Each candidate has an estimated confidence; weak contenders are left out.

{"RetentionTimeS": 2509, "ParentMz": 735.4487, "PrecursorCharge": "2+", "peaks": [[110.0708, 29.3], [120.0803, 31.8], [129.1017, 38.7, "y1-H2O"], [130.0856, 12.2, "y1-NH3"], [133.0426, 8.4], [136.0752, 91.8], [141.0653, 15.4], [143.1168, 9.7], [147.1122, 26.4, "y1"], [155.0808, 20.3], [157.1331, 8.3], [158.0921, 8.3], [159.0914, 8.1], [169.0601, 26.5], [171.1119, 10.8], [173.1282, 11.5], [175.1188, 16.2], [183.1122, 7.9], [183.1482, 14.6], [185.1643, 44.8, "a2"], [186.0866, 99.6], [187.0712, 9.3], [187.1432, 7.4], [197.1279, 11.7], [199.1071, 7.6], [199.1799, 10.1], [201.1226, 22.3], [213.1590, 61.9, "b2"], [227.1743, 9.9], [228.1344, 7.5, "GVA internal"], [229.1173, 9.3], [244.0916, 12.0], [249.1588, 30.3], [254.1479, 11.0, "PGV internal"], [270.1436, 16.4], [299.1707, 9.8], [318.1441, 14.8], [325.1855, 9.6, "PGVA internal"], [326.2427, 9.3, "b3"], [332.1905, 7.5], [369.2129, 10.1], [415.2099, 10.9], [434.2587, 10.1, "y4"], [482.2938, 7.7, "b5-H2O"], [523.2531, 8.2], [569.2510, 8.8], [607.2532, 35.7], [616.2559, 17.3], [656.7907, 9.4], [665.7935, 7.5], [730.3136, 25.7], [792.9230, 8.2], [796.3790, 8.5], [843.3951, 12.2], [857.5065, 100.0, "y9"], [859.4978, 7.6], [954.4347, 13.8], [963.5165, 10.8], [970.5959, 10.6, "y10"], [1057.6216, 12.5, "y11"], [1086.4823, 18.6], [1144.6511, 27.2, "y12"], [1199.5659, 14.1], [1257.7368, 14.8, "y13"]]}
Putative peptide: VLLSSLPGVAVTSVK
Estimated confidence: firm, 99%
Chemical formula: C67H120N16O20; Calculated monoisotopic mass: 1468.8865 Da; Intensity explained: 33%; Backbone bonds with an ion: 7 of 14; Observed mass: 1468.883 Da; Order taken from the database: V1-L2, P7-V11, T12-V14
Another precursor seems to contribute: ANLPGYLGNC[+57.0215]HSSGTVILDQLGEEHMK (4+, m/z 735.85): 186.0866 is b2, 299.1707 is b3, 415.2099 is y3, 730.3136 is y6, 843.3951 is y7, 1086.4823 is y9, 1199.5659 is y10

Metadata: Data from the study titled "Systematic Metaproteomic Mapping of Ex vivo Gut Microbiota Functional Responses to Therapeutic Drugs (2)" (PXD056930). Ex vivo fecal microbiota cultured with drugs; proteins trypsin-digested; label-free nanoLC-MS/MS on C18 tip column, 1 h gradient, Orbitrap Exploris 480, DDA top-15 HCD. The proteins had been digested by trypsin. How were the spectra acquired? On Orbitrap Exploris 480, using HCD.